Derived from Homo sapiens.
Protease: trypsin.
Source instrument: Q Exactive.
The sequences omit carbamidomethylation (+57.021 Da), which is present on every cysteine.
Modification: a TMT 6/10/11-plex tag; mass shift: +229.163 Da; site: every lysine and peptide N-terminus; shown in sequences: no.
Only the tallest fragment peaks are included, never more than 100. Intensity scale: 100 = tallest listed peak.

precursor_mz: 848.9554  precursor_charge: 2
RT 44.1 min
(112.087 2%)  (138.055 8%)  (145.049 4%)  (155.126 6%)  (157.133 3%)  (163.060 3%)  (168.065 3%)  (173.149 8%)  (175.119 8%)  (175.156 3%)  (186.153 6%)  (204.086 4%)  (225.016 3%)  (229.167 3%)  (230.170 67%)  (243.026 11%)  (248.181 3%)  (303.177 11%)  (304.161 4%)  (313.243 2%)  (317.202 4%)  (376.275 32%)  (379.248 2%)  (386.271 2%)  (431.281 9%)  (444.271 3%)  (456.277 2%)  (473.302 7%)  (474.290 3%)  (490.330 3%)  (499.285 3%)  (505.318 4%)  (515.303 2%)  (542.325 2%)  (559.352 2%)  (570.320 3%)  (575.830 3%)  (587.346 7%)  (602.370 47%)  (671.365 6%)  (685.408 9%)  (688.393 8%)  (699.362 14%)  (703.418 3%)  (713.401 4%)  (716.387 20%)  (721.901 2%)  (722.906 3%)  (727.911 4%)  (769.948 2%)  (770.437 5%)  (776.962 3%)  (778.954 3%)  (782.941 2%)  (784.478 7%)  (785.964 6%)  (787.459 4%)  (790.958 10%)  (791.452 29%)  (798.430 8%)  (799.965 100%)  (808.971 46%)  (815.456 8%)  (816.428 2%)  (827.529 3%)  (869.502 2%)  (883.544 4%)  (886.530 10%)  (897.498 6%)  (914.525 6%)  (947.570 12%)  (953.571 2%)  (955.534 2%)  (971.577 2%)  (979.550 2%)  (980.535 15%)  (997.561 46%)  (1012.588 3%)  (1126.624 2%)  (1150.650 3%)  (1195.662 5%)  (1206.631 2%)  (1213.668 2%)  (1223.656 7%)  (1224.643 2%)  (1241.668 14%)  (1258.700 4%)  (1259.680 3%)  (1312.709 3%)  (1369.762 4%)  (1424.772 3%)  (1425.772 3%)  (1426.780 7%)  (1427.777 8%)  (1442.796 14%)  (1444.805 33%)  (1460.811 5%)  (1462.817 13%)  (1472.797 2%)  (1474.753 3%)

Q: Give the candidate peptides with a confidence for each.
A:
- SRNEVVT[Phospho]PEK, 0.99

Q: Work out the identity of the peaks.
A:
ion	m/z
precursor-H3PO4 2+	799.965
cleaved tag	230.170
y3	602.370
b7-H3PO4	997.561
y1	376.275
b4	716.387
b4-NH3	699.362
a6	886.530
y4-H3PO4	685.408
b5-NH3	798.430
b5	815.456
a4	688.393
b2	473.302
b9-H3PO4	1223.656
b3	587.346
y5-H3PO4	784.478
b6-NH3	897.498
b6	914.525
y2	505.318
a5	787.459
b1	317.202
y6-H3PO4	883.544
b3-NH3	570.320
y7-H3PO4	1012.588
b7-H3PO4 2+	499.285
Imm-R-NH3	112.087
y8-H3PO4	1126.624
b2-NH3	456.277
a3	559.352

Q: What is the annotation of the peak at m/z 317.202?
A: You are looking at b1 at m/z 317.202, which corresponds to the first residue (S), charge 1+.

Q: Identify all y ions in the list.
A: y1, y2 and y3.